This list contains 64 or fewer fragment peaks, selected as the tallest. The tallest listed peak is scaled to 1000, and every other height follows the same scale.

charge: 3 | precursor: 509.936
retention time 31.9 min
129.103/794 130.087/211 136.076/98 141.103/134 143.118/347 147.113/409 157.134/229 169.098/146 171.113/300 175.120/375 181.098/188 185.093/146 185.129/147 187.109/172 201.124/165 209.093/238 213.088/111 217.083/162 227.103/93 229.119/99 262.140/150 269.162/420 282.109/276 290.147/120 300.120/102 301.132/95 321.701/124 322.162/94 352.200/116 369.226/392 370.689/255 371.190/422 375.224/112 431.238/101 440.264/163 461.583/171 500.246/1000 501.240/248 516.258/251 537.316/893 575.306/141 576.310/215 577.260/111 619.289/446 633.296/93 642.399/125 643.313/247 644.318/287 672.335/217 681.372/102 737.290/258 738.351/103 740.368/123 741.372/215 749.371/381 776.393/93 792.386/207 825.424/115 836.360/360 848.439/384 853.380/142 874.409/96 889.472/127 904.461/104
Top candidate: GPKPEPPGSGSPAPPR
Probability: 0.90
Molecular formula: C67H106N20O21 | Theoretical neutral mass: 1526.7841 Da | Intensity explained: 18% | Backbone bonds with an ion: 7 of 15 | From protein: G patch domain-containing protein 8 (GPATCH8, Q9UKJ3) | Species: Homo sapiens | Measured neutral mass: 1526.786 Da
Interpreted peaks:
mz,ion
175.120,y1
369.226,y3
440.264,y4
537.316,y5
269.162,y5^2
681.372,y7
825.424,y9
904.461,b10
352.200,y3-17

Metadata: Species of origin: Homo sapiens. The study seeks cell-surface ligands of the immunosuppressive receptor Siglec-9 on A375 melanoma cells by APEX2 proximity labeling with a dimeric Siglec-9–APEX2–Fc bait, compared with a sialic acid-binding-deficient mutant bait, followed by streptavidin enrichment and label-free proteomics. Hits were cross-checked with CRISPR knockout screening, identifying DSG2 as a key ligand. The sample: strain: A375 melanoma cell line; material: cells; extract: streptavidin enrichment of biotinylated proteins. Protein digestion was performed with trypsin. Acquisition: HCD on Q Exactive.